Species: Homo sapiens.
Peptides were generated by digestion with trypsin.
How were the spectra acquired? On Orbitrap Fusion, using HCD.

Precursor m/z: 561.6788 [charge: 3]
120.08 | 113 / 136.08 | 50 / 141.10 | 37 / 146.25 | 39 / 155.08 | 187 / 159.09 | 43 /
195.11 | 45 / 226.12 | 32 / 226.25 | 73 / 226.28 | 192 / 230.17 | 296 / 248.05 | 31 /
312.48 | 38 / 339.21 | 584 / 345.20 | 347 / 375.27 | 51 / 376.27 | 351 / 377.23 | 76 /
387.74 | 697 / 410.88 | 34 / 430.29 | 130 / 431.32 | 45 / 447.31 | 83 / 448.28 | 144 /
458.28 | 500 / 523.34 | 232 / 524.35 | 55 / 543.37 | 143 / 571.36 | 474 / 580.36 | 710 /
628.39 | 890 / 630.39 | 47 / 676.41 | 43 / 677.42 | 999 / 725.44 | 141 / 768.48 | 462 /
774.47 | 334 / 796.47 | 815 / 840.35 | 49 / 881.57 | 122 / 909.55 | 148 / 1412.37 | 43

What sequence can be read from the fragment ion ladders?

Precursor record: m/z 561.6788 | charge 3+ | neutral mass 1682.015 Da.

From the C-terminus, the y series, with water plus one proton (19.018) as its origin:
y1 376.27: +357.25 = K(+229.16)
y2 523.34: +147.07 = F
y3 580.36: +57.02 = G
y4 677.42: +97.06 = P
y5 774.47: +97.05 = P
From: last y ion; to: whole peptide (MH+); difference: 908.55 = a gap that this step does not resolve

From the N-terminus, the b series, with one proton (1.007) as its origin:
b1 345.20: +344.19 = D with the terminal +229.16
b2 458.28: +113.08 = L/I
b3 571.36: +113.08 = L/I
b4 628.39: +57.03 = G
b5 725.44: +97.05 = P
b6 796.47: +71.03 = A
b7 909.55: +113.08 = L/I

The peptide assignment is [TMT6plex]-DLIGPALPPGFK[TMT6plex], for which the calculated mass is 1682.017 Da. The steps do not tell L from I, so the letters chosen there are not shown by the ladders.

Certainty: very strong
Annotated peaks:
| m/z | ion |
|---|---|
| 677.42 | y4 |
| 628.39 | b4 |
| 796.47 | b6 |
| 580.36 | y3 |
| 387.74 | y5(2+) |
| 339.21 | y4(2+) |
| 458.28 | b2 |
| 571.36 | b3 |
| 768.48 | a6 |
| 376.27 | y1 |
| 345.20 | b1 |
| 774.47 | y5 |
| 230.17 | cleaved tag |
| 523.34 | y2 |
| 155.08 | int GP |
| 909.55 | b7 |
| 543.37 | a3 |
| 725.44 | b5 |
| 430.29 | a2 |
| 881.57 | a7 |
| 120.08 | imm. F |
| 195.11 | int PP |
| 226.12 | int GPA |